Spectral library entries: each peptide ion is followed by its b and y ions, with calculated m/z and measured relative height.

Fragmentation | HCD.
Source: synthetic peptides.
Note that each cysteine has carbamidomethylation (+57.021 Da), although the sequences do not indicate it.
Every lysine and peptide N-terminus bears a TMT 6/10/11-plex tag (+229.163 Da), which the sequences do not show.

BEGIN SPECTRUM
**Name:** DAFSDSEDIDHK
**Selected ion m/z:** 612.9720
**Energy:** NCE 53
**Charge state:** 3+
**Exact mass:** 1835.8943
ProductMz, abundance [%], label
345.197, 100, b1
416.234, 97, b2
376.276, 85, y1
563.303, 38, b3
765.362, 38, b5
513.335, 31, y2
257.171, 22, y2++
650.335, 11, b4
628.362, 6, y3
852.394, 4, b6
1096.463, 2, b8
END SPECTRUM

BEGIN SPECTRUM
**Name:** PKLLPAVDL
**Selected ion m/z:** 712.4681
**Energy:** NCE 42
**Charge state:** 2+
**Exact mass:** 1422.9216
ProductMz, abundance [%], label
455.828, 100, b4++
539.873, 37, b6++
797.565, 18, b3
684.481, 16, b2
504.355, 14, b5++
910.649, 13, b4
646.921, 9, b8++
247.129, 8, y2
589.407, 4, b7++
132.102, 3, y1
514.287, 3, y5
1078.739, 3, b6
END SPECTRUM

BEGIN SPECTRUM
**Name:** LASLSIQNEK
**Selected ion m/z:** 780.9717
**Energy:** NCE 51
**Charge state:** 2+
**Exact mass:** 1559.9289
ProductMz, abundance [%], label
343.254, 100, b1
501.323, 89, b3
414.291, 83, b2
614.407, 25, b4
701.440, 25, b5
376.276, 22, y1
505.318, 6, y2
619.361, 6, y3
747.420, 3, y4
END SPECTRUM

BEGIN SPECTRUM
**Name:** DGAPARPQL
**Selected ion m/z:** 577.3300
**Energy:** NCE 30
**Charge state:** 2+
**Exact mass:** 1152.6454
ProductMz, abundance [%], label
345.197, 100, b1
809.463, 69, y8
399.227, 20, b6++
357.213, 13, y3
473.256, 8, b3
511.783, 7, b8++
641.346, 3, b5
681.404, 3, y6
132.102, 2, y1
402.219, 2, b2
447.753, 2, b7++
752.441, 2, y7
797.447, 2, b6
260.160, 1, y2
513.314, 1, y4
END SPECTRUM

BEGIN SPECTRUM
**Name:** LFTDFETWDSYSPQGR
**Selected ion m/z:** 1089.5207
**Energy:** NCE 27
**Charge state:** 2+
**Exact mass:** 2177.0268
ProductMz, abundance [%], label
794.379, 100, y7
706.397, 77, b4
343.254, 49, b1
1384.662, 30, b9
490.323, 23, b2
457.252, 21, y4
982.508, 21, b6
1472.644, 18, y12
544.284, 14, y5
1196.533, 13, y10
591.370, 12, b3
909.406, 12, y8
175.119, 11, y1
1083.556, 10, b7
853.466, 8, b5
1095.485, 7, y9
232.140, 5, y2
1325.576, 4, y11
1835.787, 4, y15
1269.635, 2, b8
END SPECTRUM

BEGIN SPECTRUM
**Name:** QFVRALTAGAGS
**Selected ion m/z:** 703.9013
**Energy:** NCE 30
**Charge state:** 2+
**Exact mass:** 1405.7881
ProductMz, abundance [%], label
622.869, 100, b10++
651.380, 81, b11++
587.351, 54, b9++
358.229, 45, b1
558.840, 31, b8++
1049.574, 27, y11
523.321, 20, b7++
163.071, 17, y2
604.366, 14, b3
472.798, 11, b6++
362.167, 10, y5
463.215, 10, y6
505.297, 10, b2
291.130, 9, y4
902.505, 9, y10
1116.673, 7, b8
106.050, 6, y1
234.108, 6, y3
760.467, 5, b4
803.437, 5, y9
944.588, 4, b6
END SPECTRUM

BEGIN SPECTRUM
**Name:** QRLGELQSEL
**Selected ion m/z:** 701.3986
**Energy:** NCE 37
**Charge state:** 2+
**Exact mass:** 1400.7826
ProductMz, abundance [%], label
527.814, 100, b7++
635.851, 84, b9++
571.330, 64, b8++
407.243, 60, b5++
813.478, 34, b5
463.785, 30, b6++
926.562, 22, b6
1054.621, 19, b7
132.102, 16, y1
358.229, 10, b1
348.177, 7, y3
1044.568, 7, y9
1141.653, 6, b8
589.319, 5, y5
261.145, 4, y2
END SPECTRUM

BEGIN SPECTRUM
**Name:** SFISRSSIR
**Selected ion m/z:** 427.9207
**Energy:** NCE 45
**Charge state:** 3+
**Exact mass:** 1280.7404
ProductMz, abundance [%], label
317.202, 100, b1
175.119, 98, y1
464.271, 93, b2
462.267, 32, y4
577.355, 24, b3
375.235, 13, y3
288.203, 9, y2
410.748, 9, b5++
664.387, 6, b4
409.746, 5, y7++
483.280, 4, y8++
353.204, 3, y6++
454.264, 3, b6++
309.688, 2, y5++
497.780, 2, b7++
554.322, 2, b8++
705.400, 2, y6
END SPECTRUM

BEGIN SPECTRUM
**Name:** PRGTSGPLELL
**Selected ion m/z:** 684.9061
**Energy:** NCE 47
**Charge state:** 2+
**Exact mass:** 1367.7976
ProductMz, abundance [%], label
441.753, 100, b7++
785.447, 94, b6
393.227, 72, b6++
498.295, 26, b8++
132.102, 16, y1
562.817, 13, b9++
245.186, 11, y2
364.716, 10, b5++
728.425, 9, b5
483.324, 8, b2
995.584, 8, b8
1124.626, 8, b9
882.500, 6, b7
641.387, 2, y6
END SPECTRUM

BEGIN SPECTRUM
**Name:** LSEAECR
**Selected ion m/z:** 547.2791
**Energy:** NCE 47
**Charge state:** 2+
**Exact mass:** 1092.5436
ProductMz, abundance [%], label
335.150, 100, y2
559.329, 88, b3
175.119, 70, y1
630.366, 46, b4
343.254, 30, b1
430.286, 29, b2
535.229, 29, y4
759.409, 23, b5
751.304, 20, y6
664.272, 5, y5
464.192, 4, y3
END SPECTRUM

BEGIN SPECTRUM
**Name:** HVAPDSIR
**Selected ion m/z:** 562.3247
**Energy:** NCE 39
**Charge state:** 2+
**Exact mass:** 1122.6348
ProductMz, abundance [%], label
375.235, 100, y3
367.229, 62, b1
175.119, 60, y1
537.335, 57, b3
757.420, 45, y7
466.298, 44, b2
749.414, 37, b5
658.352, 36, y6
587.315, 17, y5
836.446, 12, b6
288.203, 5, y2
418.727, 5, b6++
END SPECTRUM

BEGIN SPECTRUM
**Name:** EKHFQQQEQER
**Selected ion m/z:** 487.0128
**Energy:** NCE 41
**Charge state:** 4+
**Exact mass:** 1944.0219
ProductMz, abundance [%], label
427.268, 100, b3++
358.739, 46, b2++
175.119, 31, y1
500.803, 21, b4++
432.220, 19, y3
561.263, 19, y4
564.832, 14, b5++
689.321, 10, y5
817.380, 9, y6
304.162, 8, y2
376.890, 6, b5+++
285.181, 3, b3+++
END SPECTRUM